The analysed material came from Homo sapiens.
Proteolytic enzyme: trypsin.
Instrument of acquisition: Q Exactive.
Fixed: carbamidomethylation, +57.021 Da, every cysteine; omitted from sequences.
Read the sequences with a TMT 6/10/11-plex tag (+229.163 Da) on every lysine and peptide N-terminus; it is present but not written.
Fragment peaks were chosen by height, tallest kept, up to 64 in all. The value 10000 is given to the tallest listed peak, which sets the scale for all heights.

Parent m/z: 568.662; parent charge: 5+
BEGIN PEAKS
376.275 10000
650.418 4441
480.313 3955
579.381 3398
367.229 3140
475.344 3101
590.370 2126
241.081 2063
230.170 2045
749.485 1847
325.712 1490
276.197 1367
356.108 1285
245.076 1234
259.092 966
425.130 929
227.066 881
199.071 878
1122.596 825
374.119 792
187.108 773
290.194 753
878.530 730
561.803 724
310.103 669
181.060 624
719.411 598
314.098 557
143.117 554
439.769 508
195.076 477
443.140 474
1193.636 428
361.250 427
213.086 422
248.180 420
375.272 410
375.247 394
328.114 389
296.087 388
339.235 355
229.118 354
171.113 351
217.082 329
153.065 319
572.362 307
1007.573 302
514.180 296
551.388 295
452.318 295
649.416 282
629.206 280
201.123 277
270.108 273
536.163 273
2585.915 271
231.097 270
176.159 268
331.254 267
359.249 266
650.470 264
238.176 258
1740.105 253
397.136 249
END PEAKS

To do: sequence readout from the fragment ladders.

Precursor m/z 568.662, charge 5+, neutral mass 2838.274 Da.

y series, reading in from the C-terminus, initial value water plus a proton (19.018):
y1 376.275: +357.257 = K(+229.16)
y2 475.344: +99.069 = V
y3 590.370: +115.026 = D
y4 719.411: +129.041 = E
From: last y ion; to: whole peptide (MH+); difference: 2119.87 = an unassigned stretch

The b ions, taken from the N-terminus, build up from a proton (1.007):
b1 367.229: +366.222 = H with the terminal +229.16
b2 480.313: +113.084 = L/I
b3 579.381: +99.068 = V
b4 650.418: +71.037 = A
b5 749.485: +99.067 = V
b6 878.530: +129.045 = E
b7 1007.573: +129.043 = E
b8 1122.596: +115.023 = D
b9 1193.636: +71.040 = A

From b 1193.636, y 719.411 and the neutral mass: 927.24 = an unassigned stretch

These singly charged ions give only part of the sequence: HLVAVEEDA<927.24>EDVK. L = Leu or Ile.

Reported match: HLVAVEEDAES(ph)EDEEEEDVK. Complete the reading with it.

ES(ph)EDEEE weighs 927.238, for the gap of 927.24.
Whole peptide: calculated 2838.274 Da, measured 2838.274.

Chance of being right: 99%
Matched peaks: int(VA-CO) = 143.117, int(VA) = 171.113, int(VE-CO) = 201.123, int(ED-CO) = 217.082, int(ED-H2O) = 227.066, int(VE) = 229.118, whole tag = 230.170, int(EE-CO) = 231.097, y2++ = 238.176, int(EE-H2O) = 241.081, int(ED) = 245.076, int(EE) = 259.092, b3++ = 290.194, b4++ = 325.712, a1+ = 339.235, int(EED-H2O) = 356.108, y1-NH3+ = 359.249, b1+ = 367.229, int(EED) = 374.119, b5++ = 375.247, y1+ = 376.275, b6++ = 439.769, a2+ = 452.318, y2+ = 475.344, b2+ = 480.313, a3+ = 551.388, b8++ = 561.803, y3-H2O+ = 572.362, b3+ = 579.381, y3+ = 590.370, b4+ = 650.418, y4+ = 719.411, b5+ = 749.485, b6+ = 878.530, b7+ = 1007.573, b8+ = 1122.596, b9+ = 1193.636